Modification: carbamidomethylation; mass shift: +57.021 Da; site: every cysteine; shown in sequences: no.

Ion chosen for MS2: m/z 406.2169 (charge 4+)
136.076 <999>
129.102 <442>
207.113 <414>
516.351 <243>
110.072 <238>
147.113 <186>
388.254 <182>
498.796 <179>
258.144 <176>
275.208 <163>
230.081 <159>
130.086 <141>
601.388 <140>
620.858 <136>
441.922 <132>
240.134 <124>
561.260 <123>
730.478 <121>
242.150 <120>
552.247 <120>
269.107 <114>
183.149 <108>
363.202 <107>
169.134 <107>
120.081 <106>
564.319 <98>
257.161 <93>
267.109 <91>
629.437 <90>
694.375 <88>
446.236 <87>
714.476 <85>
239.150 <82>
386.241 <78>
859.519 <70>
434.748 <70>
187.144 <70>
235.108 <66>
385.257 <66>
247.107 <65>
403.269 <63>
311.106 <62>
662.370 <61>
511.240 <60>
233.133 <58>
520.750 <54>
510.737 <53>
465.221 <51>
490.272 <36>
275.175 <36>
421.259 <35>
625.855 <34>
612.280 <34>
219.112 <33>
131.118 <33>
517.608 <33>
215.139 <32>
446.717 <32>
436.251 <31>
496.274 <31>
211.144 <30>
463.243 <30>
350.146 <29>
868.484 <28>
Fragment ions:
| m/z | ion |
|---|---|
| 147.113 | y1 +K |
| 275.208 | y2 +K |
| 403.269 | y3 +Q |
| 516.351 | y4 +L |
| 629.437 | y5 +I |
| 730.478 | y6 +T |
| 859.519 | y7 +E |
| 498.796 | y8^2 +H |
| 564.319 | y9^2 +M |
| 620.858 | y10^2 +L |
| 694.375 | y11^2 +M(+15.99) |
| 517.608 | y12^3 +Y |
| 235.108 | b2 +AY |
| 129.102 | y1-H2O |
| 130.086 | y1-NH3 |
| 385.257 | y3-H2O |
| 386.241 | y3-NH3 |
| 421.259 | y7-H2O^2 |
| 207.113 | a2 |
| 187.144 | TI-CO internal |
| 215.139 | TI internal |
| 242.150 | LQ internal |
| 257.161 | QK internal |
| 267.109 | HE internal |
| 269.107 | MH internal |
| 311.106 | YM(+15.99) internal |
| 110.072 | immonium H |
| 136.076 | immonium Y |
What it could be: {"AYM(+15.99)LMHETILQKK": 0.98}
Chemical formula: C72H120N18O20S2
Theoretical neutral mass: 1620.8368 Da
Cleavages seen: 12 of 12
Source protein: Probable E3 ubiquitin-protein ligase HERC6 (HERC6, Q8IVU3)
Position in protein: 651-663
Residues the ladder does not order: none

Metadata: Organism of origin: Homo sapiens. Peptides were generated by digestion with trypsin. Fragmentation mode: HCD.